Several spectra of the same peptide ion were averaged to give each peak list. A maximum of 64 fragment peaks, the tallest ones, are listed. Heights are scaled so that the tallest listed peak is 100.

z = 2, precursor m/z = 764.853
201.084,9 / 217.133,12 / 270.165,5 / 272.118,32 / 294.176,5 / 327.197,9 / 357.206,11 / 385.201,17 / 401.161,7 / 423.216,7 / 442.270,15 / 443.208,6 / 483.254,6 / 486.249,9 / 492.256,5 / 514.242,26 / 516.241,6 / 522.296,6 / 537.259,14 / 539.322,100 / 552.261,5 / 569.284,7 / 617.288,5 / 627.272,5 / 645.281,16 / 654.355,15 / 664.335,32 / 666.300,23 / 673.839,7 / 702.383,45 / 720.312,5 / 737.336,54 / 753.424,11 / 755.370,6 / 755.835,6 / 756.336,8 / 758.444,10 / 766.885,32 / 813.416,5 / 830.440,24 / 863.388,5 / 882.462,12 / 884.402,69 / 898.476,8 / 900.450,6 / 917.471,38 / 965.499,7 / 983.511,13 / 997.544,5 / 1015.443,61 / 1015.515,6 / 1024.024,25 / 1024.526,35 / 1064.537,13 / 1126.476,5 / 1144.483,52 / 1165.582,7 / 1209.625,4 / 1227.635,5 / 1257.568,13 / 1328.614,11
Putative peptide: AEALEMFAENEFK
Certainty: secure
Not ruled out: none in contention
Calculated monoisotopic mass: 1527.6915 Da
Backbone bonds with an ion: 10 of 12
Residues whose order the peaks leave open: A1-E2, F12-K13
Fragment annotation: 294.176 y2, 423.216 y3, 537.259 y4, 666.300 y5, 737.336 y6, 884.402 y7, 1015.443 y8, 1144.483 y9, 1257.568 y10, 1328.614 y11, 201.084 b2, 272.118 b3, 385.201 b4, 514.242 b5, 645.281 b6, 863.388 b8, 720.312 y6-17, 1126.476 y9-18, 627.272 b6-18, 357.206 a4, 486.249 a5, 617.288 a6, 755.835 precursor-18(2+), 756.336 precursor-17(2+), 443.208 int EALE

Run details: The sample analysed here came from Zea mays. MS2 fragmentation method: CID.